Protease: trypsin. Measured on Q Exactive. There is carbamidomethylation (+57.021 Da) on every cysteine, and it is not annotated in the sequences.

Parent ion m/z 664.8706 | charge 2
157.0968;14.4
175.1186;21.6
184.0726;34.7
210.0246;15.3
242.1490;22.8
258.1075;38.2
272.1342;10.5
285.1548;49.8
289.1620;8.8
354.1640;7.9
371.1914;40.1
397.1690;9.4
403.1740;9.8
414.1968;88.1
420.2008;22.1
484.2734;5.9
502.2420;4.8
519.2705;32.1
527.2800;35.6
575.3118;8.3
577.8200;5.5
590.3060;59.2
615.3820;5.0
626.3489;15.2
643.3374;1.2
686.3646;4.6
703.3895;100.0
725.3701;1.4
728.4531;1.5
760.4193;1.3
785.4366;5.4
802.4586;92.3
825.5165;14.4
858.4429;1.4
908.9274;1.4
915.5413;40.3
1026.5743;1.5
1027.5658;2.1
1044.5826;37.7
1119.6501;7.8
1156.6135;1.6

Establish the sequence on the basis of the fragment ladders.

From precursor m/z 664.8706 and charge 2+, the neutral mass comes to 1327.727 Da.

y ions in order from the C-terminus, measured from water plus a proton (19.018):
y1 175.1186: +156.1008 = R
y2 289.1620: +114.0434 = N
y3 420.2008: +131.0388 = M
y4 519.2705: +99.0697 = V
y5 590.3060: +71.0355 = A
y6 703.3895: +113.0835 = L/I
y7 802.4586: +99.0691 = V
y8 915.5413: +113.0827 = L/I
y9 1044.5826: +129.0413 = E
Delta (MH+ - last y): 284.15 = maybe Q + R; order not shown

b ions, from the N-terminus, starting at a proton (1.007):
b? 157.0968: +156.0895 = maybe R, or G + V; order not shown
b? 285.1548: +128.0580 = Q
b? 414.1968: +129.0420 = E
b? 527.2800: +113.0832 = L/I
b? 626.3489: +99.0689 = V

Result: (156.0895 Da)QELVLAVMNR, incomplete where a mass is shown. Each L may be isoleucine.

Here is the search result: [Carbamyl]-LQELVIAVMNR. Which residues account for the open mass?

156.0895 Da is [Carbamyl]-L, whose residues add up to 156.090.
Calculated mass 1327.728 Da; observed 1327.727 Da.

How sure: 90%
Marked peaks: y6 = 703.39, y7 = 802.46, b3 = 414.20, y5 = 590.31, b2 = 285.15, y8 = 915.54, internal QEL = 371.19, internal QE = 258.11, y9 = 1044.58, b4 = 527.28, y4 = 519.27, y3 = 420.20, y1 = 175.12, b5 = 626.35, b1 = 157.10, y2-NH3 = 272.13, y3-NH3 = 403.17, b3-NH3 = 397.17, y2 = 289.16, y10-H2O^2 = 577.82, y7-NH3 = 785.44, y4-NH3 = 502.24, y6-NH3 = 686.36, y9-NH3 = 1027.57, y9-H2O = 1026.57